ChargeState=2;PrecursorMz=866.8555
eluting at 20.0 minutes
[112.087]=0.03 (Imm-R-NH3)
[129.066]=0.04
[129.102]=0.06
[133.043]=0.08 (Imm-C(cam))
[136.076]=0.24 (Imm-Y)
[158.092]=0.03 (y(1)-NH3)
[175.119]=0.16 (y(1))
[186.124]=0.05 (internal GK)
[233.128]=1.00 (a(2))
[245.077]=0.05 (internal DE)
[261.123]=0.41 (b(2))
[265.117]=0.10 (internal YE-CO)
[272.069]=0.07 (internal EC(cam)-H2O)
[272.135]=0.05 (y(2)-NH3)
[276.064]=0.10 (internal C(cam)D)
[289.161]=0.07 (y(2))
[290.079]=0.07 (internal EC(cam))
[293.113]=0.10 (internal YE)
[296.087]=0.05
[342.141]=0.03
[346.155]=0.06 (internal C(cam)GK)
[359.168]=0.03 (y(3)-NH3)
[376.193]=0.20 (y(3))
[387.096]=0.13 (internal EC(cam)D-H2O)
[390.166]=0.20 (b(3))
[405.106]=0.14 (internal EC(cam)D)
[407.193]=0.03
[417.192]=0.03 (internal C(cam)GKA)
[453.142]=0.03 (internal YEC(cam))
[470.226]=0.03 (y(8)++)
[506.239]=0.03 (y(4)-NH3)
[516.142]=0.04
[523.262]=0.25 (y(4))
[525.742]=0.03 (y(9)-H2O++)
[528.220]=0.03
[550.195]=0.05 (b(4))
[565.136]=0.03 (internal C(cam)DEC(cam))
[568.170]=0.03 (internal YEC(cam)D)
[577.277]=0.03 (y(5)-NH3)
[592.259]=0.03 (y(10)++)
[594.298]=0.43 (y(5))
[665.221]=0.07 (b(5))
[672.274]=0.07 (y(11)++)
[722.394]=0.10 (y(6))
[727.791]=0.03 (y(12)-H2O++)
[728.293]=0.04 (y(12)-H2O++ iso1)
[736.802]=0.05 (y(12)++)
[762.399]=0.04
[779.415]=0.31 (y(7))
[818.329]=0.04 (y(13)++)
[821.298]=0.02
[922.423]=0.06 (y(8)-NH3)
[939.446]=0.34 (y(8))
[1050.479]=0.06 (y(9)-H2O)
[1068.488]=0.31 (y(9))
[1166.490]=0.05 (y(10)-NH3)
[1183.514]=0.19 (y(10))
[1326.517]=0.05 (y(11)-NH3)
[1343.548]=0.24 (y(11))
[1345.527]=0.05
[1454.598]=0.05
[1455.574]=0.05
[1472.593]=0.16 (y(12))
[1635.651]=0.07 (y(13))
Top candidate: PYEC(cam)DEC(cam)GKAFSNR (0.99)
PTMs: carbamidomethylation on C4 and carbamidomethylation on C7 | Precursor error: -1.0 ppm | Share of listed intensity explained: 93% | Bonds covered: 13 of 13 | Neutral mass: 1731.696 Da

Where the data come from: The sample: run type: standard. The technique used to fragment the peptides was HCD. Source: synthetic peptides.